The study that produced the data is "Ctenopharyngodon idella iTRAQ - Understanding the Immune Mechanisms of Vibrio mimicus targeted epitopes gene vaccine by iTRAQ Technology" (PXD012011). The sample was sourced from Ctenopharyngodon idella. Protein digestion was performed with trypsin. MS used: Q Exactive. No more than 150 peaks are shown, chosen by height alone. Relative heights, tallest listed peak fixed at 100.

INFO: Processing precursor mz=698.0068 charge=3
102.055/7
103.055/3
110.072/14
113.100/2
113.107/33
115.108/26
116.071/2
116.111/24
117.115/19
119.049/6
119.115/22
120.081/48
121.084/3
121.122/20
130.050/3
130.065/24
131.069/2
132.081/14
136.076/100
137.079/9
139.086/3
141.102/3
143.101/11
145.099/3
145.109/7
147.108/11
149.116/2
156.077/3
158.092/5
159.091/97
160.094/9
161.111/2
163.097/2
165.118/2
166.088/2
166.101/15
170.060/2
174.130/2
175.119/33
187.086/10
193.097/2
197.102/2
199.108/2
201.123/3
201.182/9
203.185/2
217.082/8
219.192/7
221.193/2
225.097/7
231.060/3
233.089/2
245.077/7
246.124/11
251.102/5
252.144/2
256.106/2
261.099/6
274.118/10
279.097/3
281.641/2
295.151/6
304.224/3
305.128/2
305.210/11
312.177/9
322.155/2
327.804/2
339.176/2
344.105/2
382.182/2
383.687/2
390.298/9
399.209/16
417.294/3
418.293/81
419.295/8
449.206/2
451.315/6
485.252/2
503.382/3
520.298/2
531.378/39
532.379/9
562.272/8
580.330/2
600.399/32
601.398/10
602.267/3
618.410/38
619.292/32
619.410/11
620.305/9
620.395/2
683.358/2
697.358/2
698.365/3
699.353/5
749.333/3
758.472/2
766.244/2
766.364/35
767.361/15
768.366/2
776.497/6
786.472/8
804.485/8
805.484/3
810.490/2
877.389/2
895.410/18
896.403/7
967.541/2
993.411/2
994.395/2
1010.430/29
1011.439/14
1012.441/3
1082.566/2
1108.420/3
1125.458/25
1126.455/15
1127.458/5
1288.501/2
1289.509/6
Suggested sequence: [iTRAQ8plex]-LISWYDN[Deamidated]EFGYSHR
Match probability: 99%
Other possibilities: -
Error: -0.9 ppm
Share of listed intensity explained: 77%
Backbone bonds with an ion: 13 of 13
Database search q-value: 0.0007
Protein's organism: Ctenopharyngodon idella
Precursor neutral mass: 2090.999 Da
Annotated peaks: [(175.119, "y1"), (312.177, "y2"), (399.209, "y3"), (562.272, "y4"), (281.641, "y4++"), (619.292, "y5"), (766.364, "y6"), (383.687, "y6++"), (895.410, "y7"), (1010.430, "y8"), (1125.458, "y9"), (1288.501, "y10"), (418.293, "b1"), (531.378, "b2"), (618.410, "b3"), (804.485, "b4"), (967.541, "b5"), (1082.566, "b6"), (158.092, "y1-NH3"), (295.151, "y2-NH3"), (382.182, "y3-NH3"), (602.267, "y5-NH3"), (749.333, "y6-NH3"), (877.389, "y7-H2O"), (993.411, "y8-NH3"), (1108.420, "y9-NH3"), (600.399, "b3-H2O"), (786.472, "b4-H2O"), (390.298, "a1"), (503.382, "a2"), (776.497, "a4"), (197.102, "internal SH-CO"), (201.123, "internal IS"), (217.082, "internal N[Deamidated]E-CO"), (225.097, "internal SH"), (231.060, "internal DN[Deamidated]"), (233.089, "internal YS-H2O"), (245.077, "internal N[Deamidated]E"), (246.124, "internal SW-CO"), (251.102, "internal YS"), (256.106, "internal SW-H2O"), (274.118, "internal SW"), (279.097, "internal YD"), (102.055, "immonium E"), (110.072, "immonium H"), (136.076, "immonium Y"), (159.091, "immonium W"), (305.210, "whole tag"), (113.107, "reporter"), (115.108, "reporter"), (116.111, "reporter"), (117.115, "reporter"), (119.115, "reporter"), (121.122, "reporter"), (137.079, "immonium Y iso1"), (160.094, "immonium W iso1"), (419.295, "b1 iso1"), (532.379, "b2 iso1"), (601.398, "b3-H2O iso1"), (619.410, "b3 iso1"), (767.361, "y6 iso1"), (768.366, "y6 iso2"), (805.484, "b4 iso1"), (1011.439, "y8 iso1"), (1012.441, "y8 iso2"), (1126.455, "y9 iso1"), (1127.458, "y9 iso2")]